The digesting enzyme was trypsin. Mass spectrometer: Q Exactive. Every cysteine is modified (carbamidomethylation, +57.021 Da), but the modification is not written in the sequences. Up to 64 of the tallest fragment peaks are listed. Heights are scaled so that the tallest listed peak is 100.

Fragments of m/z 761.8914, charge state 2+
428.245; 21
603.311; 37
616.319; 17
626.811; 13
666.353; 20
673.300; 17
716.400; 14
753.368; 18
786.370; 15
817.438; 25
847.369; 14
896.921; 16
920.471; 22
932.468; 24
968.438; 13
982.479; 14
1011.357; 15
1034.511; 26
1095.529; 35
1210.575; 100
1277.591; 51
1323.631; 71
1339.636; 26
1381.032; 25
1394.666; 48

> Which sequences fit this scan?
KALDYDTLNENVK - 99%

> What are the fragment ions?
| m/z | ion |
|---|---|
| 1210.575 | y10 |
| 1323.631 | y11 |
| 1277.591 | b11 |
| 1394.666 | y12 |
| 603.311 | y5 |
| 1095.529 | y9 |
| 1034.511 | b9 |
| 817.438 | y7 |
| 932.468 | y8 |
| 920.471 | b8 |
| 428.245 | b4 |
| 753.368 | precursor-NH3^2+ |
| 716.400 | y6 |

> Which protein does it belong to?
Glutamate--glyoxylate aminotransferase 1 (GGAT1, Q9LR30), residues 4 to 16.

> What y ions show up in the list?
y5, y6, y7, y8, y9, y10, y11 and y12.

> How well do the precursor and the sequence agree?
With a calculated m/z of 761.8910, the error comes to +0.5 ppm.